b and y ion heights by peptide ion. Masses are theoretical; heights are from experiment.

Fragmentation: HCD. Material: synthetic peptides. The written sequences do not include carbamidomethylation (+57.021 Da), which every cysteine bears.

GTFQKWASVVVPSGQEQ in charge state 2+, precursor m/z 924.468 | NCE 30
147.076 | 46 (y1); 159.076 | 2 (b2); 276.119 | 41 (y2); 306.145 | 4 (b3); 404.178 | 16 (y3); 434.203 | 34 (b4); 461.199 | 31 (y4); 503.261 | 5 (b9^2);
548.231 | 28 (y5); 552.795 | 6 (b10^2); 562.298 | 35 (b5); 645.284 | 999 (y6); 744.352 | 178 (y7); 748.378 | 78 (b6); 819.415 | 82 (b7); 843.421 | 14 (y8);
906.447 | 32 (b8); 942.489 | 7 (y9); 1005.515 | 79 (b9); 1029.521 | 4 (y10); 1104.584 | 106 (b10); 1203.652 | 164 (b11); 1300.705 | 2 (b12); 1387.737 | 6 (b13);
1414.733 | 3 (y13); 1444.758 | 6 (b14); 1572.817 | 5 (b15)

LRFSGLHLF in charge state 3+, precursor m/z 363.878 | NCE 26
135.600 | 39 (b2^2); 166.086 | 448 (y1); 209.134 | 34 (b3^2); 252.650 | 129 (b4^2); 265.160 | 43 (y4^2); 270.192 | 964 (b2); 279.170 | 225 (y2); 281.161 | 28 (b5^2);
293.671 | 110 (y5^2); 337.187 | 79 (y6^2); 406.232 | 919 (b7^2); 410.721 | 32 (y7^2); 416.229 | 597 (y3); 417.261 | 610 (b3); 462.774 | 100 (b8^2); 488.772 | 999 (y8^2);
504.293 | 185 (b4); 529.313 | 339 (y4); 561.314 | 507 (b5); 586.335 | 991 (y5); 673.367 | 321 (y6); 674.398 | 904 (b6); 811.457 | 117 (b7); 820.435 | 39 (y7)

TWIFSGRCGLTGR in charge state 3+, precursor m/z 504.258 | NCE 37
175.119 | 334 (y1); 232.140 | 50 (y2); 288.134 | 266 (b2); 333.188 | 40 (y3); 438.727 | 51 (y8^2); 482.243 | 117 (y9^2); 503.294 | 37 (y5); 555.777 | 661 (y10^2);
612.319 | 999 (y11^2); 663.324 | 94 (y6); 819.425 | 34 (y7)